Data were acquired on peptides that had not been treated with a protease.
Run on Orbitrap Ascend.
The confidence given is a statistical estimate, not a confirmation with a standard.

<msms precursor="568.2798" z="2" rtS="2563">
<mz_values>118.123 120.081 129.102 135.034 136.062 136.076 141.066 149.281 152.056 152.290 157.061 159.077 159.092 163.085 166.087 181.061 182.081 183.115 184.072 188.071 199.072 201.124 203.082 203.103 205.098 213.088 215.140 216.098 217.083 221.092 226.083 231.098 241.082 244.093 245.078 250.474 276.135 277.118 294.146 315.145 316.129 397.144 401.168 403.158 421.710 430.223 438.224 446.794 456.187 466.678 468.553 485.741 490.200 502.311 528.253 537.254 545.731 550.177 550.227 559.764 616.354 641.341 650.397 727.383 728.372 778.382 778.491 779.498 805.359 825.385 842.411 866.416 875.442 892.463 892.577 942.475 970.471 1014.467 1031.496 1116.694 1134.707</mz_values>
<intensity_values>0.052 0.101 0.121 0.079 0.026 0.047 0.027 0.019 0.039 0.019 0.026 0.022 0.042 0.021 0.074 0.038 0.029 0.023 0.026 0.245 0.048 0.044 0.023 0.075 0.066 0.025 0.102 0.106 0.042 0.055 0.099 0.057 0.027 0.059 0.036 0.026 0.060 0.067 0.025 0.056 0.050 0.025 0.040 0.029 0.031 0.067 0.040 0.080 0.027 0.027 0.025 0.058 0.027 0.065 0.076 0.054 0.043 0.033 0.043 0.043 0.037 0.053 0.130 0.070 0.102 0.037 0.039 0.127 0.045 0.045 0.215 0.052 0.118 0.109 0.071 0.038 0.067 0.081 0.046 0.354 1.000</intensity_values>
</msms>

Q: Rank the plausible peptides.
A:
1. NEQRLSNQF 0.99

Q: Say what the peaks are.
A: b7 = 842.411, y7-17 = 875.442, y7 = 892.463, a2 = 216.098, b6 = 728.372, imm. F = 120.081, b2-18 = 226.083, b4 = 528.253, y1 = 166.087, b8 = 970.471, y2-17 = 277.118, y2-18 = 276.135, b2 = 244.093, b8^2+ = 485.741, b5 = 641.341, b7-17 = 825.385, precursor-17^2+ = 559.764, y7-17^2+ = 438.224, a8 = 942.475, b7^2+ = 421.710, y2 = 294.146

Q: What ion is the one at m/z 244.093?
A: The ion observed at m/z 244.093 is b2. It represents the first 2 residues (NE), charge 1+.

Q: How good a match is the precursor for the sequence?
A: The theoretical value, m/z 568.2782, yields a relative error of +2.9 ppm.

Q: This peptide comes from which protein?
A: Zinc finger and BTB domain-containing protein 11 (ZBTB11, O95625), residues 205 to 213.